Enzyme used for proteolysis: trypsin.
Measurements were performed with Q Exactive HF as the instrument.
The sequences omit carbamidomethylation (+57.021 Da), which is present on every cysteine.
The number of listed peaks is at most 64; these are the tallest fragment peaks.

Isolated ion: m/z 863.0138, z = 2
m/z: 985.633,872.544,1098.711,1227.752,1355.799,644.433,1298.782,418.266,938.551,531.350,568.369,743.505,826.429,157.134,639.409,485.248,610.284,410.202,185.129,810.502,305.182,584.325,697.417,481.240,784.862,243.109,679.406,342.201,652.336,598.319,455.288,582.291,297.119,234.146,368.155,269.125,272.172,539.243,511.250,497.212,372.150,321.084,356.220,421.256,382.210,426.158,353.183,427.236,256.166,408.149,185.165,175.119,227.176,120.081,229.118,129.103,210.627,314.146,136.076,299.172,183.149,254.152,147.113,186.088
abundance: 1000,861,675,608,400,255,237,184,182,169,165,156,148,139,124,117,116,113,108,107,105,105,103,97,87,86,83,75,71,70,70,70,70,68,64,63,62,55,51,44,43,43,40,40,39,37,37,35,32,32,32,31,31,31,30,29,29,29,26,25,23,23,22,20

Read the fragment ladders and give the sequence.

The uncharged mass of the precursor at m/z 863.0138 (2+) is 1724.013 Da.

From the C-terminus, the y series, with water plus one proton (19.018) as its origin:
y1 147.113: +128.095 = K
y2 234.146: +87.033 = S
y3 305.182: +71.036 = A
y4 418.266: +113.084 = L/I
y5 531.350: +113.084 = L/I
y6 644.433: +113.083 = L/I
y7 743.505: +99.072 = V
y8 872.544: +129.039 = E
y9 985.633: +113.089 = L/I
y10 1098.711: +113.078 = L/I
y11 1227.752: +129.041 = E
y12 1298.782: +71.030 = A
y13 1355.799: +57.017 = G
Gap from the last y ion to MH+: 369.22 = an unassigned stretch

b series read N-terminus first; origin at a proton (1.007):
b2 185.129: +184.122 = possibly A + L/I
b3 256.166: +71.037 = A
b5 427.236: +171.070 = possibly G + N

b 256.166 plus y 1355.799 differs from the neutral mass plus two protons by 114.06 = N

Combined: {184.122}ANGAELLEVLLLASK. These steps give only the mass of each gap. Each L may be isoleucine.

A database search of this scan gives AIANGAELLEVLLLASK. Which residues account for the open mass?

AI weighs 184.121, for the gap of 184.122.
The peptide's calculated mass is 1724.008 Da.

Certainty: confident, 99%
Ions assigned: 129.103 (y1-H2O) | 147.113 (y1) | 157.134 (a2) | 185.129 (b2) | 186.088 (internal AN) | 227.176 (internal LL) | 229.118 (internal EV) | 234.146 (y2) | 243.109 (internal ANG) | 256.166 (b3) | 299.172 (internal IAN) | 305.182 (y3) | 314.146 (internal ANGA) | 342.201 (internal LEV) | 353.183 (b4-NH3) | 356.220 (internal ELL) | 372.150 (internal NGAE) | 410.202 (b5-NH3) | 418.266 (y4) | 427.236 (b5) | 455.288 (internal LLEV) | 481.240 (b6-NH3) | 531.350 (y5) | 610.284 (b7-NH3) | 644.433 (y6) | 743.505 (y7) | 872.544 (y8) | 985.633 (y9) | 1098.711 (y10) | 1227.752 (y11) | 1298.782 (y12) | 1355.799 (y13)